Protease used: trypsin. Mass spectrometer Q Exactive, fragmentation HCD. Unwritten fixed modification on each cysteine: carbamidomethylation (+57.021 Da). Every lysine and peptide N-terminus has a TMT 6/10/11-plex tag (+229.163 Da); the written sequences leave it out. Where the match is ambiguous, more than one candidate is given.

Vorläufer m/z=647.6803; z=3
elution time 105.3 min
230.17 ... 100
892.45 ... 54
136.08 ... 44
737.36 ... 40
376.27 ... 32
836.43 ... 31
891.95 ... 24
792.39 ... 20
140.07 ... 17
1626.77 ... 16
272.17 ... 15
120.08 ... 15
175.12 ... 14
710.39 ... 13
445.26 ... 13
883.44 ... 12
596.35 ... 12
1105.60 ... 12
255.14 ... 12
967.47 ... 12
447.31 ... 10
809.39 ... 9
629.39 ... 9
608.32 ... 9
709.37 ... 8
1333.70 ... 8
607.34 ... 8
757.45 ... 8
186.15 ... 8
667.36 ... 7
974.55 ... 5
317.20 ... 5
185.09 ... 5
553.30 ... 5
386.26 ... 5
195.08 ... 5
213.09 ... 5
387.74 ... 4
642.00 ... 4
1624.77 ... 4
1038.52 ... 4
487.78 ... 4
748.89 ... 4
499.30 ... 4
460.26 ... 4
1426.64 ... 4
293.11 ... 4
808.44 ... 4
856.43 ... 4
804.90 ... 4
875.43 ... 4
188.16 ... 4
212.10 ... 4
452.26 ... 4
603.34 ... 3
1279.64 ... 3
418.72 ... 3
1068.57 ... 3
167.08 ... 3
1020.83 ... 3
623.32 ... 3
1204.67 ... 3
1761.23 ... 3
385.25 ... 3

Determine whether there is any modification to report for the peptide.
Nope.

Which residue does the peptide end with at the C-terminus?
Lysine, written K.

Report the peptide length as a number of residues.
Number of residues: 12.

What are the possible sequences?
SQYEVMAEQNRK
How sure: 0.99

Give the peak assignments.
136.08 → immonium Y
230.17 → tag ion
317.20 → b1
376.27 → y1
387.74 → y4(2+)
445.26 → b2
452.26 → y5(2+)
487.78 → y6(2+)
553.30 → y7(2+)
608.32 → b3
629.39 → y3-NH3
642.00 → prec-NH3(3+)
667.36 → y9(2+)
709.37 → a4
737.36 → b4
748.89 → y10(2+)
757.45 → y4-NH3
808.44 → a5
836.43 → b5
967.47 → b6
974.55 → y6
1038.52 → b7
1105.60 → y7
1204.67 → y8
1333.70 → y9

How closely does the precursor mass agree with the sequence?
Calculation gives m/z 647.6803, hence an error of 0.0 ppm.